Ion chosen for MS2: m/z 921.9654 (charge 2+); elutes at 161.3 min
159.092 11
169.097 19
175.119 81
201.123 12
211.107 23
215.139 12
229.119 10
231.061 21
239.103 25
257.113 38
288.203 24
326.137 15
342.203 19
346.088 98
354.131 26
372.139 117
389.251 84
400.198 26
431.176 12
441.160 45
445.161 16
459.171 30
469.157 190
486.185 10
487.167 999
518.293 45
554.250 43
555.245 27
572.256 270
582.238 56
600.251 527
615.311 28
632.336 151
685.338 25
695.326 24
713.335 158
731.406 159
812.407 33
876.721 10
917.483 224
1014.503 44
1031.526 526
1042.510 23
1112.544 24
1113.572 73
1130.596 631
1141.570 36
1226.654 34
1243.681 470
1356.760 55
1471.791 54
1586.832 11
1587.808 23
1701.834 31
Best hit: (+43.01)-VNDDIIVNWVNETLR
Estimated confidence: 90%
Mods: carbamylation on the N-terminus; Molecular formula: C80H127N23O27; Precursor mass error: -5.9 ppm; Share of listed intensity explained: 49%; Cleavages seen: 12 of 14; Taxon: Homo sapiens; Order not shown by the fragments: V1-D3
Assigned peaks:
175.119 → y1+
288.203 → y2+
389.251 → y3+
518.293 → y4+
632.336 → y5+
731.406 → y6+
917.483 → y7+
1031.526 → y8+
1130.596 → y9+
1243.681 → y10+
1356.760 → y11+
1471.791 → y12+
812.407 → b7+
1112.544 → b9+
615.311 → y5-NH3+
1014.503 → y8-NH3+
1113.572 → y9-NH3+
1226.654 → y10-NH3+
201.123 → internal DI-CO
215.139 → internal TL
229.119 → internal DI
231.061 → internal DD
342.203 → internal DII
400.198 → internal VNW
159.092 → W immonium

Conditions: organism=Homo sapiens. Supernatants were precipitated with trichloroacetic acid, reduced with DTT, alkylated with acrylamide and run on SDS-PAGE, then digested in-gel with trypsin. Peptides were separated by nano-UPLC on a C18 column and analysed by Q Exactive top-10 HCD; quantification used spectral counts. Protease: trypsin. Note that fragmentation was by HCD.